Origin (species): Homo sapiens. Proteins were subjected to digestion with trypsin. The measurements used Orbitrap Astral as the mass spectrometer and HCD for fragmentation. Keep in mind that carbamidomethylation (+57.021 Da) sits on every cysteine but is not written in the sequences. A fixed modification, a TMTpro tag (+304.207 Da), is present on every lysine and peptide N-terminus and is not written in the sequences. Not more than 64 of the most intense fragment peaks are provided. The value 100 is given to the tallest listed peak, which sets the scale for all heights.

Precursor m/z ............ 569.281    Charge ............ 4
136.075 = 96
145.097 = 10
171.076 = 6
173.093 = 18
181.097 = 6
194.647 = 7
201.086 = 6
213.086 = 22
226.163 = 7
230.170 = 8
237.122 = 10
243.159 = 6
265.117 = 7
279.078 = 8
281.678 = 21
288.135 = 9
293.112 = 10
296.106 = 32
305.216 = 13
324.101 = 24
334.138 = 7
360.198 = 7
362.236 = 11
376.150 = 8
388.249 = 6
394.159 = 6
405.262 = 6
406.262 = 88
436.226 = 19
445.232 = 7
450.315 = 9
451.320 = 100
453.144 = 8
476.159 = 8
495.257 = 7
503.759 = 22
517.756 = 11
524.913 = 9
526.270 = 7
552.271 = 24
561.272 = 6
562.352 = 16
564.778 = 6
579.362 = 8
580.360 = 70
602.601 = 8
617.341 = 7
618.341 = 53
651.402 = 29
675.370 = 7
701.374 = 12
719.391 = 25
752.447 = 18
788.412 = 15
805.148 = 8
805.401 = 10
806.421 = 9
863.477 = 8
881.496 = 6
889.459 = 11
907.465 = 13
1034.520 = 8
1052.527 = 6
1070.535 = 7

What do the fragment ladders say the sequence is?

For the precursor at m/z 569.281 in charge state 4+, the neutral mass is 2273.095 Da.

y ladder, starting at 19.018 for water plus a proton, read from the C-terminus:
y1 451.320: +432.302 = K(+304.21)
y2 580.360: +129.040 = E
y3 651.402: +71.042 = A
y4 752.447: +101.045 = T
y5 881.496: +129.049 = E
MH+ minus the last y ion: 1392.61 = an open gap

b series from the N-terminal end, starting value H+ (1.007):
b1 406.262: +405.255 = T with the terminal +304.21
b3 618.341: +212.079 = perhaps D + P (order unknown)
b4 719.391: +101.050 = T
b5 806.421: +87.030 = S
b6 907.465: +101.044 = T
b7 1070.535: +163.070 = Y

Joining the ladders at b 1070.535 and y 881.496: 323.08 = perhaps C(+57.02) + Y (order unknown)

That gives T[212.079 Da]TSTY[323.08 Da]ETAEK; these steps do not settle the rest.

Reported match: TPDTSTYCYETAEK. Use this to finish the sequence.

PD weighs 212.080, for the gap of 212.079.
C(+57.02)Y weighs 323.094, for the gap of 323.08.
Peptide mass: 2273.102 Da (calculated).

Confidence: firm
Ion assignments: 451.320 = y1; 226.163 = y1^2+; 580.360 = y2; 651.402 = y3; 752.447 = y4; 881.496 = y5; 406.262 = b1; 618.341 = b3; 719.391 = b4; 806.421 = b5; 907.465 = b6; 1070.535 = b7; 562.352 = y2-H2O; 281.678 = y2-H2O^2+; 863.477 = y5-H2O; 701.374 = b4-H2O; 788.412 = b5-H2O; 889.459 = b6-H2O; 1052.527 = b7-H2O; 564.778 = parent-H2O^4+; 145.097 = int TA-CO; 173.093 = int TA; 201.086 = int AE; 213.086 = int PD; 237.122 = int TY-CO; 265.117 = int TY; 293.112 = int YE; 296.106 = int YC-CO; 324.101 = int YC; 376.150 = int YET-H2O; 394.159 = int YET; 453.144 = int CYE; 136.075 = Y immonium; 305.216 = intact tag